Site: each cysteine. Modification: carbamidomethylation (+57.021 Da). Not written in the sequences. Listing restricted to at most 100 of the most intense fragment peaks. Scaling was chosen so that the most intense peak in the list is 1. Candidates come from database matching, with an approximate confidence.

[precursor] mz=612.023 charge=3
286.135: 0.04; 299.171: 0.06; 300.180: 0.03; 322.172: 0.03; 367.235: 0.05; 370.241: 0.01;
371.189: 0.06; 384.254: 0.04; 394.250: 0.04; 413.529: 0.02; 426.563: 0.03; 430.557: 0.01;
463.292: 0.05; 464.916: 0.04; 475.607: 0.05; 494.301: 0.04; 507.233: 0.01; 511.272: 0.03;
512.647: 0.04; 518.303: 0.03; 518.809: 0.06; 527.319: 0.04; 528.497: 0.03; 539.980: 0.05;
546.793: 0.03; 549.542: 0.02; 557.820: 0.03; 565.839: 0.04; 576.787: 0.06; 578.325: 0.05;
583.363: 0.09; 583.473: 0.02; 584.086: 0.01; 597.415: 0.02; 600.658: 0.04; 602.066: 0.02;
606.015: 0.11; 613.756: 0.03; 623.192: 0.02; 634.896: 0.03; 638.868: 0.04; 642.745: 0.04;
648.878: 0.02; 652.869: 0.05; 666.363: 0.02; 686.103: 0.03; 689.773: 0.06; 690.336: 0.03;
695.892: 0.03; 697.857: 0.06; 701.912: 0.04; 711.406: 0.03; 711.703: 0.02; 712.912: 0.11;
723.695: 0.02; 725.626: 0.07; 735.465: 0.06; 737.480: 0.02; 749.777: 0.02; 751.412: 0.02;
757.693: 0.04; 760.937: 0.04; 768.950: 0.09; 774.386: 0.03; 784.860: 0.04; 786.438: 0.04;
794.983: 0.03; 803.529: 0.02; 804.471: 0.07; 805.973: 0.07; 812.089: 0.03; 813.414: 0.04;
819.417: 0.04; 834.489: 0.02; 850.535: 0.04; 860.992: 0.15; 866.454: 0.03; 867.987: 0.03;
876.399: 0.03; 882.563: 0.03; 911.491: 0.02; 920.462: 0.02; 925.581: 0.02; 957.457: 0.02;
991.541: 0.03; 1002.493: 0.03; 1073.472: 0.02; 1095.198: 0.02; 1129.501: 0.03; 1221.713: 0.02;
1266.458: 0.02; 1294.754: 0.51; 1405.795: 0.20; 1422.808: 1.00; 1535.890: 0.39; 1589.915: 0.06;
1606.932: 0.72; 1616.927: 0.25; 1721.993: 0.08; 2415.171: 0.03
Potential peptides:
1) LNAIQELQGNRPIIVR (confidence 0.90)
PTMs: none
Elemental formula: C80H140N26O23
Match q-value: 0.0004
Labelled peaks:
mz,ion
1422.808,y12
1606.932,y14
1294.754,y11
1535.890,y13
1405.795,y12-NH3
860.992,y15++
606.015,p-H2O+++
583.363,y10++
299.171,b3
1589.915,y14-NH3
371.189,internal IQE
394.250,b4-H2O
638.868,y11-H2O++
850.535,y7-NH3
518.303,y9-NH3++
597.415,y5
370.241,y3-NH3

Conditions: The digest was prepared with trypsin. Instrument for these spectra: timsTOF Pro.